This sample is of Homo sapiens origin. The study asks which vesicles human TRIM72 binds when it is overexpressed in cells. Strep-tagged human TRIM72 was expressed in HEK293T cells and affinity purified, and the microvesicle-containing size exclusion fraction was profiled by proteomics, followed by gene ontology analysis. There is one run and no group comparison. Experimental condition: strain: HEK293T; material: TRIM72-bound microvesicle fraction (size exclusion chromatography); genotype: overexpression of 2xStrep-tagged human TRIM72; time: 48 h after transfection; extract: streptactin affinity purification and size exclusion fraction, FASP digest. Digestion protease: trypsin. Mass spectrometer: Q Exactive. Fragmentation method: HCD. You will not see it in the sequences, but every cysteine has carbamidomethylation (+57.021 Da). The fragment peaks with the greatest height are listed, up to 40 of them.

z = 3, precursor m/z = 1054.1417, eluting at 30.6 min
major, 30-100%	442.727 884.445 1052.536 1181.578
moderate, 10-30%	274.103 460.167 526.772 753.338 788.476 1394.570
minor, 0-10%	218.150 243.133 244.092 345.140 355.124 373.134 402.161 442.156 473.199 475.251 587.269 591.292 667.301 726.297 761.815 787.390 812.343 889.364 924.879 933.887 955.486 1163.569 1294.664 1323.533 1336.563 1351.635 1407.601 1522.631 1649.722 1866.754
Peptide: GEGESPPVN(-nh3)GTDEAAGATGDAIEPAPPSQGAEAK
Certainty: 0.35
What each peak is:
y2: 218.150
int IE: 243.133
b3: 244.092
int GES: 274.103
a4: 345.140
b4-H2O: 355.124
b4: 373.134
b5-H2O: 442.156
y9++: 442.727
b5: 460.167
y5: 475.251
y11++: 526.772
y12++: 591.292
b8: 753.338
y8: 787.390
y9: 884.445
b10-H2O: 889.364
y10: 955.486
y11: 1052.536
y12-H2O: 1163.569
y12: 1181.578
y13: 1294.664
b14: 1323.533
b15: 1394.570
b17: 1522.631
b21: 1866.754